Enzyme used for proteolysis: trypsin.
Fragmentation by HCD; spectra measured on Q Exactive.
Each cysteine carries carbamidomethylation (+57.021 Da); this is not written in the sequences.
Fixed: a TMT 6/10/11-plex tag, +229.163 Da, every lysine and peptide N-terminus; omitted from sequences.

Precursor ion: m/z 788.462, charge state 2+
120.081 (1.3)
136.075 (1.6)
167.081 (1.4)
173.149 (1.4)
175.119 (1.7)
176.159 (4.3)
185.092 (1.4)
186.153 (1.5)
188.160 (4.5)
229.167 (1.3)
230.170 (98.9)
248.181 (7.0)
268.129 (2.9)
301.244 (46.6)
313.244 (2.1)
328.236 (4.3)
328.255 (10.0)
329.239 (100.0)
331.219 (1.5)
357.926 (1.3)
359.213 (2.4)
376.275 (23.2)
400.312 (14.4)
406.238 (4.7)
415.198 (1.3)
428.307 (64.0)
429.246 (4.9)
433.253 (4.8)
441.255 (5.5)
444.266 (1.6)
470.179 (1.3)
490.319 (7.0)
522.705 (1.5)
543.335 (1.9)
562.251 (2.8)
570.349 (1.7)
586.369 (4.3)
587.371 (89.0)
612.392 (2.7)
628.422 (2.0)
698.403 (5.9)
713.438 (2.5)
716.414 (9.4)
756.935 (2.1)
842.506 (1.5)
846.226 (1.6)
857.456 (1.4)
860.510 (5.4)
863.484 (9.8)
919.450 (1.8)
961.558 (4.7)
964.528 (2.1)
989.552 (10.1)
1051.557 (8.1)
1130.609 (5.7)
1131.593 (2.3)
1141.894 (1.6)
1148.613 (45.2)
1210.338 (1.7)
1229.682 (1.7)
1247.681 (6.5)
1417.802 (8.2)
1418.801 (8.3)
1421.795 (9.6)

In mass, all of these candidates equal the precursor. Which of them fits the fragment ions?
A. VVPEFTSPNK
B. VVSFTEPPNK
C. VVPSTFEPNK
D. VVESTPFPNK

Best fit: C

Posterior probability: 0.99
Explained peaks: 120.081 = immonium F; 167.081 = PS-H2O internal; 185.092 = PS internal; 230.170 = intact tag; 301.244 = a1; 329.239 = b1; 376.275 = y1; 400.312 = a2; 428.307 = b2; 490.319 = y2; 562.251 = PSTFE internal; 570.349 = y3-NH3; 587.371 = y3; 612.392 = b4; 698.403 = y4-H2O; 713.438 = b5; 716.414 = y4; 842.506 = b6-H2O; 860.510 = b6; 863.484 = y5; 961.558 = a7; 964.528 = y6; 989.552 = b7; 1051.557 = y7; 1130.609 = y8-H2O; 1131.593 = y8-NH3; 1148.613 = y8; 1229.682 = y9-H2O; 1247.681 = y9